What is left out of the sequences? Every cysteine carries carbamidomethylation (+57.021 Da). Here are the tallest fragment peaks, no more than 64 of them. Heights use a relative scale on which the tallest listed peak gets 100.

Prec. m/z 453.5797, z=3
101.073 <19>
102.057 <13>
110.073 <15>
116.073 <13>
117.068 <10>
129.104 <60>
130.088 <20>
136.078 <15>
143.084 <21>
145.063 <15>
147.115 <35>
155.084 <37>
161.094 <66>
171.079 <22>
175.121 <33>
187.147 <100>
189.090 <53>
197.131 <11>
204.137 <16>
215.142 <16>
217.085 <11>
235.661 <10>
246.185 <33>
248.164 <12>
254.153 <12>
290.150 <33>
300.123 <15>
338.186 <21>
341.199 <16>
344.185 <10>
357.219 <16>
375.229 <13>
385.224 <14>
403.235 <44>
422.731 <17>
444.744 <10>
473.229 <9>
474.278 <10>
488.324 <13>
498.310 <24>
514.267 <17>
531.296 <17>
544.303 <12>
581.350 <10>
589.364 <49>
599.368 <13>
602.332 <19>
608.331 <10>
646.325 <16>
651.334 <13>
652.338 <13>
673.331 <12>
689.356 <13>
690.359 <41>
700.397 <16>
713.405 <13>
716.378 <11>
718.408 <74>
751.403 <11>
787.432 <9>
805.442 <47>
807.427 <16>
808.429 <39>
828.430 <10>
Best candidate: VRELTNDQLDR
ID confidence: secure, 99%
Modifications: none; Precursor error: +16.4 ppm; Matched intensity: 18%; Backbone bonds with an ion: 7 of 10; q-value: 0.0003
Ion assignments:
101.073 <19> = imm Q
102.057 <13> = imm E
110.073 <15> = ?
116.073 <13> = ?
117.068 <10> = ?
129.104 <60> = ?
130.088 <20> = ?
136.078 <15> = ?
143.084 <21> = ?
145.063 <15> = ?
147.115 <35> = ?
155.084 <37> = ?
161.094 <66> = ?
171.079 <22> = ?
175.121 <33> = y1
187.147 <100> = ?
189.090 <53> = ?
197.131 <11> = ?
204.137 <16> = ?
215.142 <16> = ?
217.085 <11> = ?
235.661 <10> = ?
246.185 <33> = ?
248.164 <12> = ?
254.153 <12> = ?
290.150 <33> = y2
300.123 <15> = ?
338.186 <21> = ?
341.199 <16> = ?
344.185 <10> = ?
357.219 <16> = ?
375.229 <13> = ?
385.224 <14> = b3
403.235 <44> = y3
422.731 <17> = ?
444.744 <10> = ?
473.229 <9> = ?
474.278 <10> = ?
488.324 <13> = ?
498.310 <24> = b4
514.267 <17> = y4-NH3
531.296 <17> = y4
544.303 <12> = ?
581.350 <10> = b5-H2O
589.364 <49> = ?
599.368 <13> = ?
602.332 <19> = ?
608.331 <10> = ?
646.325 <16> = y5
651.334 <13> = ?
652.338 <13> = ?
673.331 <12> = ?
689.356 <13> = ?
690.359 <41> = ?
700.397 <16> = ?
713.405 <13> = b6
716.378 <11> = ?
718.408 <74> = ?
751.403 <11> = ?
787.432 <9> = ?
805.442 <47> = ?
807.427 <16> = ?
808.429 <39> = ?
828.430 <10> = b7

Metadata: The sample was digested using trypsin. The mass spectrometer used was Q Exactive HF-X, with HCD as the fragmentation method.